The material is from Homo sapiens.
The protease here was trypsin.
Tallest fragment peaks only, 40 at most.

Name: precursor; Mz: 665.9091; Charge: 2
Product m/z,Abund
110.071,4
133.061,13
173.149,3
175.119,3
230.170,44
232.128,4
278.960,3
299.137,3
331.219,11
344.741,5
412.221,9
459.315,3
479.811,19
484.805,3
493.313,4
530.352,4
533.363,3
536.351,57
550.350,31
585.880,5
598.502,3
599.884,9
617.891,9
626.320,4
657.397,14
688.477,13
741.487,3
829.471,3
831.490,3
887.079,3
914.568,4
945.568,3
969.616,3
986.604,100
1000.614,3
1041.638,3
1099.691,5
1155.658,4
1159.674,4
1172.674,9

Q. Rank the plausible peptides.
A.
1. [TMT6plex]-TK[TMT6plex]PSNLVN | 0.98

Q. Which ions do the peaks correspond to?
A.
- y1, 133.061
- intact tag, 230.170
- y2, 232.128
- int. PSN, 299.137
- b1, 331.219
- int. PSNL, 412.221
- b5-H2O++, 484.805
- b6++, 550.350
- b7++, 599.884
- y6-NH3, 626.320
- prec-NH3++, 657.397
- b2, 688.477
- b5, 986.604
- b6, 1099.691

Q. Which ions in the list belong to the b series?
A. b1, b2, b5, b6 and b7.